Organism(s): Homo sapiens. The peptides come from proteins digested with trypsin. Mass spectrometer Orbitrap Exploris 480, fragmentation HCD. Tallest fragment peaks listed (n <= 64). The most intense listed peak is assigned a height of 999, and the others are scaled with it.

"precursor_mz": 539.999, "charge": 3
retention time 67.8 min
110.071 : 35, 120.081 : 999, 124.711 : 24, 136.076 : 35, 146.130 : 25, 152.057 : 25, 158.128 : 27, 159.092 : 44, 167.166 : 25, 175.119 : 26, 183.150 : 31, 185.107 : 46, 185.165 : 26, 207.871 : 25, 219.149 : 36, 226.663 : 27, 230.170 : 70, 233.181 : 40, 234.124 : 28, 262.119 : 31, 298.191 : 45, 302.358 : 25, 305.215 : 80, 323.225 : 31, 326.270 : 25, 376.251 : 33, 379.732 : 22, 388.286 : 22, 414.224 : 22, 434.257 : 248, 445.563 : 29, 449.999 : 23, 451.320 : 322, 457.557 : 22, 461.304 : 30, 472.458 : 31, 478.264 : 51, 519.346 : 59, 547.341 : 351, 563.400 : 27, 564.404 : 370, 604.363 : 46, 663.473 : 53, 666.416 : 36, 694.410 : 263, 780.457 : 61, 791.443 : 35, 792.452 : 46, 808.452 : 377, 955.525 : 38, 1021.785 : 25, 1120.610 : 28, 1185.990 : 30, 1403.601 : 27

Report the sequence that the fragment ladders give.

The neutral mass of the precursor (m/z 539.999, 3+) is 1616.975 Da.

y ions read from the C-terminal end; the starting point is water plus a proton (19.018):
y1 451.320: +432.302 = K(+304.21)
y2 564.404: +113.084 = L/I
y3 663.473: +99.069 = V
Remainder from the last y ion to MH+: 954.51 = an unresolved gap

Series: b; read from: N-terminus; start: a proton (1.007):
b1 434.257: +433.250 = E with the terminal +304.21
b2 547.341: +113.084 = L/I
b3 694.410: +147.069 = F
b4 808.452: +114.042 = N
b5 955.525: +147.073 = F
Last b ion to MH+ minus water: 644.45 = an unresolved gap

The peptide matched here is (tmtpro)-EIFNFVLK(tmtpro); its mass is calculated as 1616.979 Da. Note that the steps do not separate L from I.

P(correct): 99%
Fragment assignments:
ion	m/z
Imm-F	120.081
b4	808.452
y2	564.404
b2	547.341
y1	451.320
b3	694.410
b1	434.257
whole tag	305.215
a4	780.457
a2	519.346
y3	663.473
b5	955.525
a3	666.416
internal FN	262.119
internal FN-28	234.124